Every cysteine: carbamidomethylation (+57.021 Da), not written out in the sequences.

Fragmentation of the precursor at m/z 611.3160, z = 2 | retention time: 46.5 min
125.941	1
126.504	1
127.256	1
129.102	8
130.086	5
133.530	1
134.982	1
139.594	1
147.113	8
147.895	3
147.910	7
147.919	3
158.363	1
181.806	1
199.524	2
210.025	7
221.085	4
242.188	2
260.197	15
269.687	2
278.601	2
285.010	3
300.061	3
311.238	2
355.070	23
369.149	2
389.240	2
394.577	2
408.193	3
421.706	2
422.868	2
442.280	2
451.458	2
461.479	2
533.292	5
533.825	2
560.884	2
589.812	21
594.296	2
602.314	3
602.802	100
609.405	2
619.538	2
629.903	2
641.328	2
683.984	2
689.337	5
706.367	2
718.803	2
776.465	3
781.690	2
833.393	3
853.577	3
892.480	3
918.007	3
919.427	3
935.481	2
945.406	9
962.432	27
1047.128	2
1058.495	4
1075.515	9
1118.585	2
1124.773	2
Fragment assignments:
| m/z | ion |
|---|---|
| 129.102 | y1-H2O |
| 130.086 | y1-NH3 |
| 147.113 | y1 |
| 242.188 | y2-H2O |
| 260.197 | y2 |
| 389.240 | y3 |
| 408.193 | b7-H2O++ |
| 533.292 | y5 |
| 602.314 | prec-H2O++ |
| 602.802 | prec-NH3++ |
| 689.337 | b5 |
| 833.393 | b7 |
| 945.406 | b8-NH3 |
| 962.432 | b8 |
| 1058.495 | b9-NH3 |
| 1075.515 | b9 |
Peptide call: (+43.01)-RNEFVGSELK
How sure: 0.30
Observed mass: 1220.617 Da

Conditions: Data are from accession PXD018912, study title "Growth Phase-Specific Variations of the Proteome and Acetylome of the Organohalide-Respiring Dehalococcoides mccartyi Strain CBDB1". Material from Dehalococcoides mccartyi CBDB1 was analysed. The sample: strain: CBDB1; material: cells; medium: carbonate-buffered synthetic medium with acetate, hydrogen and 1,2,3-trichlorobenzene. Proteolysis was carried out with trypsin.